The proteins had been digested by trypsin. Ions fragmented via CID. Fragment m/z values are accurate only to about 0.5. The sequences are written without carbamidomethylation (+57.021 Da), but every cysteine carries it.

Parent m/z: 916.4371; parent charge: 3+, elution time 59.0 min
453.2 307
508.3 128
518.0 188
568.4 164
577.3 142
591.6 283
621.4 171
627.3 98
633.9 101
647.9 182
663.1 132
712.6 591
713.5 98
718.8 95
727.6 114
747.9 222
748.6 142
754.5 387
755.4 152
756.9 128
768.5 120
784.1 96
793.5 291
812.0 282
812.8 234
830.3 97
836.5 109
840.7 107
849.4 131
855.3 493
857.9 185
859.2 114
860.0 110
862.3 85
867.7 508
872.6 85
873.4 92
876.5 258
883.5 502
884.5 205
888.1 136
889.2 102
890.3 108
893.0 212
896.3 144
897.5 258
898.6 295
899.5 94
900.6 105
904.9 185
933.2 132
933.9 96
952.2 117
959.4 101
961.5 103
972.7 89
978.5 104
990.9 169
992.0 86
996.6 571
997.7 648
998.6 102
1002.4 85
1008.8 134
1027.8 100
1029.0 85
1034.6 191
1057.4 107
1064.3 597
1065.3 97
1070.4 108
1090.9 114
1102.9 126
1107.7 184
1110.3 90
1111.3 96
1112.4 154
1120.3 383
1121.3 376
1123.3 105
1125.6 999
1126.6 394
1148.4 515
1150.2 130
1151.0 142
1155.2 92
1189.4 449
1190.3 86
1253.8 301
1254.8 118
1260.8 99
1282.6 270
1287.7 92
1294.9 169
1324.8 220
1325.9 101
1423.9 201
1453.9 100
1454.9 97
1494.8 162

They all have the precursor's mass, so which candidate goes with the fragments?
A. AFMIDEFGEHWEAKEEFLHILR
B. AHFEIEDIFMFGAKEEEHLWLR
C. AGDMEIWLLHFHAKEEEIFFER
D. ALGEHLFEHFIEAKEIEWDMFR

Option D: ALGEHLFEHFIEAKEIEWDMFR.

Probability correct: 99%
Fragment annotation: 453.2 -> y3; 508.3 -> b5; 518.0 -> b9 2+; 568.4 -> y4; 591.6 -> b10 2+; 621.4 -> b6; 647.9 -> b11 2+; 712.6 -> b12 2+; 747.9 -> b13 2+; 754.5 -> y5; 755.4 -> y5 M+1; 768.5 -> b7; 784.1 -> y12 2+; 812.0 -> b14 2+; 855.3 -> y20 3+; 867.7 -> b15-H2O 2+; 876.5 -> b15 2+; 883.5 -> y6; 884.5 -> y6 M+1; 897.5 -> b8; 933.2 -> b16 2+; 978.5 -> y7-H2O; 996.6 -> y7; 997.7 -> b17 2+; 1034.6 -> b9; 1064.3 -> y16 2+; 1090.9 -> b18 2+; 1125.6 -> y8; 1126.6 -> y8 M+1; 1148.4 -> b19 2+; 1189.4 -> y18 2+; 1253.8 -> y9 or y19 2+; 1324.8 -> y10; 1325.9 -> y10 M+1; 1423.9 -> b12; 1494.8 -> b13